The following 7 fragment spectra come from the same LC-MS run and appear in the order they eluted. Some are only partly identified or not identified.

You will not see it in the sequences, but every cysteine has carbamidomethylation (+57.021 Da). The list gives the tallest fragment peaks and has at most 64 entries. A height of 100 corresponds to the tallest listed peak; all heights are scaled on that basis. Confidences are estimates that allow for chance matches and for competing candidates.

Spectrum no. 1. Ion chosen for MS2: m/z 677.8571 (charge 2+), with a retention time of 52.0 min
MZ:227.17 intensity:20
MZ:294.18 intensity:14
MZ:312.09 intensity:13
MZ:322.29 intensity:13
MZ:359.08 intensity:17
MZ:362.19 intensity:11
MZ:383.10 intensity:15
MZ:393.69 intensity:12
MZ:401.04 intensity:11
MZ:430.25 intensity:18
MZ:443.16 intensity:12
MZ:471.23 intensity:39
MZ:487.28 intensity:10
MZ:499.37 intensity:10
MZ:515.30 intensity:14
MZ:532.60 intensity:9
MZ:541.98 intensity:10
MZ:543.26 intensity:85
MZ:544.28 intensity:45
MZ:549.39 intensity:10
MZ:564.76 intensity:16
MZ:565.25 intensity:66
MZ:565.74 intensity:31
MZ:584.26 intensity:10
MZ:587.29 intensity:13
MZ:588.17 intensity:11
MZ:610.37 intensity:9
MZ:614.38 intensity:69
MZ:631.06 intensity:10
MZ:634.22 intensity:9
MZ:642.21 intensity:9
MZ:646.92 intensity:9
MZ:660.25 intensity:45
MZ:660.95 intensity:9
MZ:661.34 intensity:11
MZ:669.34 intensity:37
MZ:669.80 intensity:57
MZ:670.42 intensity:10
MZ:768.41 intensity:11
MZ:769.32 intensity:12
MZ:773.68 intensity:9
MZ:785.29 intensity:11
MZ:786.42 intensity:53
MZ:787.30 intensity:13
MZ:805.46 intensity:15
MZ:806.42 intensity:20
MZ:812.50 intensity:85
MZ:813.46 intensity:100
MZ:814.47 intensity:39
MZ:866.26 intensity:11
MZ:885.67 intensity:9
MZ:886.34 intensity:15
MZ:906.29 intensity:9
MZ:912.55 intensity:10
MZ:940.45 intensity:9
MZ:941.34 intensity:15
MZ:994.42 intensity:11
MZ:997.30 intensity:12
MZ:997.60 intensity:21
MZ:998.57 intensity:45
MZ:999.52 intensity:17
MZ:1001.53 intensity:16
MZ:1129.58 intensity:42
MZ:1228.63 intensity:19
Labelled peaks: 362.19 [y4], 587.29 [y7 +GPA], 294.18 [y7++], 812.50 [y9 +PQ], 940.45 [y11 +GA], 471.23 [y11++], 997.60 [y12 +G], 499.37 [y12++], 565.25 [y13++ +M], 227.17 [b2 +LI], 543.26 [b6], 768.41 [b8 +PQ], 515.30 [a6], 669.34 [precursor-H2O++], 669.80 [precursor-NH3++]
Interpretation: LIMGGAPQGPAGTGK (prob. 90%)
Modified residues: none; Elemental formula: C58H99N17O18S; Precursor error: -5.8 ppm; Intensity explained: 34%; Bond coverage: 6 of 14

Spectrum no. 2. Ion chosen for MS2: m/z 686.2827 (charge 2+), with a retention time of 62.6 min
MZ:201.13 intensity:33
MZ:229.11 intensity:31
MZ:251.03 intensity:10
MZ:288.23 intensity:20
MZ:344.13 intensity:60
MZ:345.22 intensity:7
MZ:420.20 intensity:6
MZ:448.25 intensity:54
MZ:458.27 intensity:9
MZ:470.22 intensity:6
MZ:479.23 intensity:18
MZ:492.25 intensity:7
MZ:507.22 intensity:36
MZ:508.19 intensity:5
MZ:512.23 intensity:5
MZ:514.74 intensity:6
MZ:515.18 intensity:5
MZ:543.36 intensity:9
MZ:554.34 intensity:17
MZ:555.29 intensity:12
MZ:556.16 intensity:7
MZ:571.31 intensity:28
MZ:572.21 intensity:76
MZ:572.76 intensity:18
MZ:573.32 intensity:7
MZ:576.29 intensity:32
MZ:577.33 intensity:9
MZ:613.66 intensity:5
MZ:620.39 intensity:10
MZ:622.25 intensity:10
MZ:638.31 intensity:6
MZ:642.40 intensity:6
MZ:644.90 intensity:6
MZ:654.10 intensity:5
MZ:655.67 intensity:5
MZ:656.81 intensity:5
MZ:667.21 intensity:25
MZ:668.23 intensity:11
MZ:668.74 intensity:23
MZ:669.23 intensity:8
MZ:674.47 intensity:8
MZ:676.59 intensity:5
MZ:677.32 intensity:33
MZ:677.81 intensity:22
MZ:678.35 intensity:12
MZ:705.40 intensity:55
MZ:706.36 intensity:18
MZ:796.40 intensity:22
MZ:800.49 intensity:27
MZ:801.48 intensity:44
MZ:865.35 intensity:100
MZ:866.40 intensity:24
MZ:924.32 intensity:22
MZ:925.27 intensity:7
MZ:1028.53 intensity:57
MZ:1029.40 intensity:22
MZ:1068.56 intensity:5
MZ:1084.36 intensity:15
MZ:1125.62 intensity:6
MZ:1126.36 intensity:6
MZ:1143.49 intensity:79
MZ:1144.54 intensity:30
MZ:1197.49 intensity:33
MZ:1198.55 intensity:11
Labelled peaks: 288.23 [y2 +LR], 448.25 [y3 +C], 576.29 [y4 +Q], 705.40 [y5 +E], 865.35 [y6 +C], 1028.53 [y7 +Y], 514.74 [y7++], 1143.49 [y8 +D], 572.21 [y8++], 229.11 [b2 +DI], 344.13 [b3 +D], 507.22 [b4 +Y], 667.21 [b5 +C], 796.40 [b6 +E], 924.32 [b7 +Q], 1084.36 [b8 +C], 1197.49 [b9 +L], 1126.36 [y8-NH3], 201.13 [a2], 479.23 [a4], 677.32 [precursor-H2O++], 508.19 [b4 M+1], 577.33 [y4 M+1], 668.23 [b5 M+1], 706.36 [y5 M+1], 866.40 [y6 M+1], 925.27 [b7 M+1], 1029.40 [y7 M+1], 1144.54 [y8 M+1], 1198.55 [b9 M+1]
Interpretation: DIDYCEQCLR (prob. 99%)
Modified residues: only the fixed ones; Elemental formula: C55H86N16O21S2; Precursor error: -6.3 ppm; Intensity explained: 72%; Bond coverage: 8 of 9

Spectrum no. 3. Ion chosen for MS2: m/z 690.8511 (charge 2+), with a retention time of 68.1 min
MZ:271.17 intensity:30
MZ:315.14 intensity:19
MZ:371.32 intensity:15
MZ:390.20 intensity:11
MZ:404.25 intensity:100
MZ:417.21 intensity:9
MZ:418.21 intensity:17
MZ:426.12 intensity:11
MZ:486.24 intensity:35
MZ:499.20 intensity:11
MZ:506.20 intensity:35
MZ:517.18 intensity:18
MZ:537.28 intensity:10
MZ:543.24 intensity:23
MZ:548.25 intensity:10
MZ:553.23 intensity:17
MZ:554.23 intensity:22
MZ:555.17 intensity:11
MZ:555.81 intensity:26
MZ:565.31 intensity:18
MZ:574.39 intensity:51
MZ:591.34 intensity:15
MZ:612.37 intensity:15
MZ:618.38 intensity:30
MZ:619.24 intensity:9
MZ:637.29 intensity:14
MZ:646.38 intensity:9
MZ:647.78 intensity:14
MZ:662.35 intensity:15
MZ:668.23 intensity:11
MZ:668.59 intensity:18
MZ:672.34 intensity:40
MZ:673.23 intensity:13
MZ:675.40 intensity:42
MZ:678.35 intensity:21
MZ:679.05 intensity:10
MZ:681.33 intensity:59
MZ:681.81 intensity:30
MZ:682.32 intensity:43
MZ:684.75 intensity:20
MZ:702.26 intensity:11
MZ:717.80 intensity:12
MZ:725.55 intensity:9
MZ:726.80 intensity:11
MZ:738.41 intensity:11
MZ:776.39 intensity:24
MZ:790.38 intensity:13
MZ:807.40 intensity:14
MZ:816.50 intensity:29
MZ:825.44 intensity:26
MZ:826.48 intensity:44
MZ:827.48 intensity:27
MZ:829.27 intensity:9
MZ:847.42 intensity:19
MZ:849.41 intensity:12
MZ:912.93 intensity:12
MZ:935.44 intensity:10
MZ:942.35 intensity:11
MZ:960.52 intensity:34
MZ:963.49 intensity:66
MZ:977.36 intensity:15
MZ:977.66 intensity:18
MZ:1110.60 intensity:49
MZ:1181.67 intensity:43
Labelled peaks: 404.25 [y3 +TQR], 574.39 [y5 +GI], 816.50 [y7 +NQ], 963.49 [y8 +F], 1110.60 [y9 +F], 555.81 [y9++], 1181.67 [y10 +A], 591.34 [y10++], 271.17 [b3 +AQA], 418.21 [b4 +F], 565.31 [b5 +F], 807.40 [b7 +NQ], 548.25 [b5-NH3], 662.35 [b6-NH3], 790.38 [b7-NH3], 847.42 [b8-NH3], 960.52 [b9-NH3], 390.20 [a4], 537.28 [a5], 681.81 [precursor-H2O++]
Interpretation: AQAFFNQGITQR (prob. 99%)
Modified residues: none; Elemental formula: C61H93N19O18; Precursor error: -5.0 ppm; Intensity explained: 41%; Bond coverage: 6 of 11

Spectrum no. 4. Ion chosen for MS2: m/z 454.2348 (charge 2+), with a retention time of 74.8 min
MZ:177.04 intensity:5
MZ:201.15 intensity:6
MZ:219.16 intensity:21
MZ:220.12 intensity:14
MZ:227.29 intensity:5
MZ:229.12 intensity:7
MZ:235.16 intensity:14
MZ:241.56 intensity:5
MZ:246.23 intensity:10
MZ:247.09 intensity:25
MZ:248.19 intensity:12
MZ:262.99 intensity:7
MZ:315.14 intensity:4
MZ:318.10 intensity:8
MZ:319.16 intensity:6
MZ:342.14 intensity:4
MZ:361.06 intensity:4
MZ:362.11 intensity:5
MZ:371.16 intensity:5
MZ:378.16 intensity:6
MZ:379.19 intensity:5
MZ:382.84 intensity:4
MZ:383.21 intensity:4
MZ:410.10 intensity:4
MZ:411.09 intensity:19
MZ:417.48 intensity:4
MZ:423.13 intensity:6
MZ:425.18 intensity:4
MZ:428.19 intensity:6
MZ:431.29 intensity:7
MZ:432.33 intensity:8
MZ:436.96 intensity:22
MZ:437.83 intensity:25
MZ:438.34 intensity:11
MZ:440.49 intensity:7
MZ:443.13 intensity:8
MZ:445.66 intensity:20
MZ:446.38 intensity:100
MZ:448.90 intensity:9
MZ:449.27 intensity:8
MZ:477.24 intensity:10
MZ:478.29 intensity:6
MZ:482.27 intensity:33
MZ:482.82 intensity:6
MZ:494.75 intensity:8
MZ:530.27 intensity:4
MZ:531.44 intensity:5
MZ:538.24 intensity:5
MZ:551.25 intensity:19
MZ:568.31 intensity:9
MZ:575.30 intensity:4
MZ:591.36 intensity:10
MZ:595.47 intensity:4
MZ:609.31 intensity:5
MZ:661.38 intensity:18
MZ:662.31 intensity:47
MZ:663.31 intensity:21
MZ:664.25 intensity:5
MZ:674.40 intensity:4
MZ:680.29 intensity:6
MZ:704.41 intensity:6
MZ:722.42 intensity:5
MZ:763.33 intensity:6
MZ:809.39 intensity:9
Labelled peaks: 246.23 [y2 +VK], 661.38 [y5 +NWD], 247.09 [b2 +VF], 662.31 [b5 +NWD], 219.16 [a2], 663.31 [b5 M+1]
Interpretation: VFNWDVK (prob. 45%); or other (prob. 55%)

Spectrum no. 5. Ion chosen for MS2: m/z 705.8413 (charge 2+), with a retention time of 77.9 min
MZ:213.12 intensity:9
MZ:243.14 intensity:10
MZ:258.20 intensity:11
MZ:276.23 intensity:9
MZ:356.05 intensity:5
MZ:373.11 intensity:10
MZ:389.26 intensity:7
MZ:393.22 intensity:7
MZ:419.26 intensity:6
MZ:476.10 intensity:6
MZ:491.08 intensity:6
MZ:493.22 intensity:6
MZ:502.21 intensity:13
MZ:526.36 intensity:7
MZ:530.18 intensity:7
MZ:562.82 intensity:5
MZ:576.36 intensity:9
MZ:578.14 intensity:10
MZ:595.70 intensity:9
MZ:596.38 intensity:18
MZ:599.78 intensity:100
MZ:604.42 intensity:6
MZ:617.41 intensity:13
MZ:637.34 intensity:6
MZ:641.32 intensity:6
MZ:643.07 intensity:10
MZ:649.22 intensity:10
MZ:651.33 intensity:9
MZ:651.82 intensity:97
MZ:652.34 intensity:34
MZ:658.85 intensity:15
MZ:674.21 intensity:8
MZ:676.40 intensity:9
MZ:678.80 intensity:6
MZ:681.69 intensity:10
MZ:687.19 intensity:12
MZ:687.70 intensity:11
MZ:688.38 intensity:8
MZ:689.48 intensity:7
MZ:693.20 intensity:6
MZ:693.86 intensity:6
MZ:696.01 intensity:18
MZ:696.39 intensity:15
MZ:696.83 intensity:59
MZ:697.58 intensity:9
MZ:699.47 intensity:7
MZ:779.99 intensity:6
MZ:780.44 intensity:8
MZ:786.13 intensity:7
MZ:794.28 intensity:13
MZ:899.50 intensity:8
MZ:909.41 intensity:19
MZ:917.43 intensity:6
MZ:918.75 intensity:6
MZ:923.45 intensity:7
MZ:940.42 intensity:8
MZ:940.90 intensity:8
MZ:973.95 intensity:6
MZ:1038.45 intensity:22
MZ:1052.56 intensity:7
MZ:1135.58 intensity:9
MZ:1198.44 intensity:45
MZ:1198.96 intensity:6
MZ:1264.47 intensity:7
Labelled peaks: 276.23 [y2 +EK], 389.26 [y3 +I], 617.41 [y5 +DL], 780.44 [y6 +Y], 909.41 [y7 +E], 1038.45 [y8 +E], 1198.44 [y9 +C], 599.78 [y9++], 649.22 [y10++ +V], 213.12 [b2 +LV], 373.11 [b3 +C], 794.28 [b6 +EEY], 1135.58 [b9 +DLI], 1264.47 [b10 +E], 258.20 [y2-H2O], 502.21 [b4 or y4], 696.83 [precursor-H2O++]
Interpretation: LVCEEYDLIEK (prob. 99%)
Modified residues: only the fixed ones; Elemental formula: C62H99N13O22S; Precursor error: -4.8 ppm; Intensity explained: 42%; Bond coverage: 9 of 10

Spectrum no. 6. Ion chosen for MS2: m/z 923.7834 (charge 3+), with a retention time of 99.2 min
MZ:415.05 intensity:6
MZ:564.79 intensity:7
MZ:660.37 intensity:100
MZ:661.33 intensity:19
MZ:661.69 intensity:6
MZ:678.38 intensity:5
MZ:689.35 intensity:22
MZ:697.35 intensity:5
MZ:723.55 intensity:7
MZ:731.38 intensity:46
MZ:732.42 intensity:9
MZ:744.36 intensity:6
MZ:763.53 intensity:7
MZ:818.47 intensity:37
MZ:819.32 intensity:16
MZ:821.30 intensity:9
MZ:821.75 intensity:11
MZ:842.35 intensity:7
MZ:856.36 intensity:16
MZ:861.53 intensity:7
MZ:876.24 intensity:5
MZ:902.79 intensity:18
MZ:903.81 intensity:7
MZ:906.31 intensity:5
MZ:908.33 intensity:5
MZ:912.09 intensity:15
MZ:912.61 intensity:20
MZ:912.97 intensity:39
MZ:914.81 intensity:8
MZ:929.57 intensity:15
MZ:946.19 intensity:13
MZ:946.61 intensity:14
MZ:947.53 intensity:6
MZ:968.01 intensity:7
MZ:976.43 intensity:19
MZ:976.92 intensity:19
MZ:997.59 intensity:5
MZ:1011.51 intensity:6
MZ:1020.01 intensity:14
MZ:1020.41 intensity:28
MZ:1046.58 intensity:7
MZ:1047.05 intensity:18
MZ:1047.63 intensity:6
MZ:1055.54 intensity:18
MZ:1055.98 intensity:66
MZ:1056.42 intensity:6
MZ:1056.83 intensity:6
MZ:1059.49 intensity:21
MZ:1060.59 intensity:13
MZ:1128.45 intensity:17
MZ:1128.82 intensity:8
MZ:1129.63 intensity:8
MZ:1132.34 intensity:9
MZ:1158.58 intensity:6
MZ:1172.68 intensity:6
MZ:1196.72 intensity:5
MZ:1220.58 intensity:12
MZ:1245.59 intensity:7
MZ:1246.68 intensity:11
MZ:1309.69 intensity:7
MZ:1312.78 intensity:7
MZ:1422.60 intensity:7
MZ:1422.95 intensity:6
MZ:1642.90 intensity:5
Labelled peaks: 660.37 [y6], 731.38 [y7 +A], 818.47 [y8 +S], 946.61 [y9 +Q], 1059.49 [y10 +L], 1245.59 [y11 +W], 821.75 [y15++], 1158.58 [y21++], 997.59 [b9], 1128.45 [b10 +M], 564.79 [b10++], 856.36 [b15++], 912.61 [b16++ +L], 976.43 [b17++ +Q], 1020.41 [b18++ +S], 1055.98 [b19++ +A], 929.57 [y9-NH3], 689.35 [b13-H2O++], 1046.58 [b19-H2O++], 661.33 [y6 M+1], 732.42 [y7 M+1], 819.32 [y8 M+1], 947.53 [y9 M+1], 1060.59 [y10 M+1]
Interpretation: RPSLQGQTEMPIGEWLQSAPSDDVK (prob. 90%)
Modified residues: none; Elemental formula: C119H189N33O41S; Precursor error: -5.6 ppm; Intensity explained: 59%; Bond coverage: 9 of 24

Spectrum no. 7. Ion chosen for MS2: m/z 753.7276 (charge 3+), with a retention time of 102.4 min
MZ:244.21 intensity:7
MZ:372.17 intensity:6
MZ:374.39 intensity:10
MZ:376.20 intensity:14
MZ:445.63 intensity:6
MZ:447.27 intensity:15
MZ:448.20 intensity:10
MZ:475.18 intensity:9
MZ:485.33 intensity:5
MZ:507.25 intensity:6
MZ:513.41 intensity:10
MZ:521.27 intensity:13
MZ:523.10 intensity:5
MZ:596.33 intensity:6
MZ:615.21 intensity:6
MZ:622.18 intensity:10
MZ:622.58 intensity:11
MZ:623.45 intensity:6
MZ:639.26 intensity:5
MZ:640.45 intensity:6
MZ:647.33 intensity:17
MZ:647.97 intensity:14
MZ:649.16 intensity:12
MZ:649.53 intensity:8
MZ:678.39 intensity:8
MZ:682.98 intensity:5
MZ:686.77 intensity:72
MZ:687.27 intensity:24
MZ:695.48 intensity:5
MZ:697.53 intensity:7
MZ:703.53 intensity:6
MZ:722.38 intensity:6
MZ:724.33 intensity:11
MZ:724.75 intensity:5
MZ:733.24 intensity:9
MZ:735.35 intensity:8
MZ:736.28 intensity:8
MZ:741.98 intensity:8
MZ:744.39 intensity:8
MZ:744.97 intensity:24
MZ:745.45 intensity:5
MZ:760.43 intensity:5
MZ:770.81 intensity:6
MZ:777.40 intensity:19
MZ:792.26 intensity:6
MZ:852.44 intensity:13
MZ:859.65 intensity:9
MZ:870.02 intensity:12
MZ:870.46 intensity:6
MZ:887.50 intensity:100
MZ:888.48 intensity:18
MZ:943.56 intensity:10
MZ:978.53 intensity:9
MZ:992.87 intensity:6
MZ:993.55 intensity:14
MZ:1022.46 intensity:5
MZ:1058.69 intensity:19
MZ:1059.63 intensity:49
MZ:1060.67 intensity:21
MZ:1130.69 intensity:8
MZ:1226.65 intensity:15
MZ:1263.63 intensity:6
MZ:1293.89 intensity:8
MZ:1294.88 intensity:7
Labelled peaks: 374.39 [y3 +VQK], 521.27 [y4 +F], 649.53 [y5 +Q], 777.40 [y6 +Q], 686.77 [y12++], 887.50 [b8], 741.98 [b14++], 870.02 [b16++ +QQ], 943.56 [b17++ +F], 888.48 [b8 M+1]
Interpretation: LVDQFQGVPADAQLQQFVQK (prob. 90%)
Modified residues: none; Elemental formula: C102H159N27O31; Precursor error: -3.8 ppm; Intensity explained: 34%; Bond coverage: 5 of 19

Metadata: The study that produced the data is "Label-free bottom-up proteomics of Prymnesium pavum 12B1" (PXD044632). Organism of origin: Prymnesium parvum. Sample conditions: strain: 12B1; material: lyophilized cell pellet; extract: tryptic peptides (urea/SDS lysate). The enzyme used for digestion was trypsin. Measured on Orbitrap Fusion (CID). MS2 resolution: low (0.5 m/z tolerance).